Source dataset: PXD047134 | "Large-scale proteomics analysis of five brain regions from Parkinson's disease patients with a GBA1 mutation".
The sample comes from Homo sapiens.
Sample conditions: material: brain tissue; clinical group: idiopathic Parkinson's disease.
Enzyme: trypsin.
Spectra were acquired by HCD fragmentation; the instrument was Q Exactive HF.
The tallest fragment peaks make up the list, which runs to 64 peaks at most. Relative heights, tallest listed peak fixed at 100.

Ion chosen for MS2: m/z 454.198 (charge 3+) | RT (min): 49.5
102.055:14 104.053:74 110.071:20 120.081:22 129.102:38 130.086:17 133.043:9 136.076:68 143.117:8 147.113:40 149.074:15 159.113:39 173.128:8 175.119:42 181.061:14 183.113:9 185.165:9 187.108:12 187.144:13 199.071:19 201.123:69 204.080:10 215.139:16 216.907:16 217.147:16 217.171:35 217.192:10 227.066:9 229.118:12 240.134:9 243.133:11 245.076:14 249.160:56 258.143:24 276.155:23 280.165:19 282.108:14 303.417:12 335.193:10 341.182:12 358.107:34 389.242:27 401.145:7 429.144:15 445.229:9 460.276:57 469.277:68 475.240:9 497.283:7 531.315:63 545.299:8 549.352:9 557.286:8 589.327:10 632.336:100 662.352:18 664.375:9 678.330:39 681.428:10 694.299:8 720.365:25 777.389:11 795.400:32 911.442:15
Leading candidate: MC[+57.0215]ASSC[+57.0215]DFVKR 0.90
Formula: C54H89N17O18S3 | Calculated mass: 1359.5734 Da | Species: Homo sapiens | Residues the ladder does not order: M1-S4, S5-C6, F8-K10
Identified fragments:
- 104.053: imm. M
- 120.081: imm. F
- 133.043: imm. C(cam)
- 175.119: y1
- 549.352: y4
- 664.375: y5
- 911.442: y7
Probable second peptide in the scan: EDMAALEK (2+), giving y1 147.113, b2 245.076, y2 276.155, y3 389.242, y4 460.276, y5 531.315, y6 662.352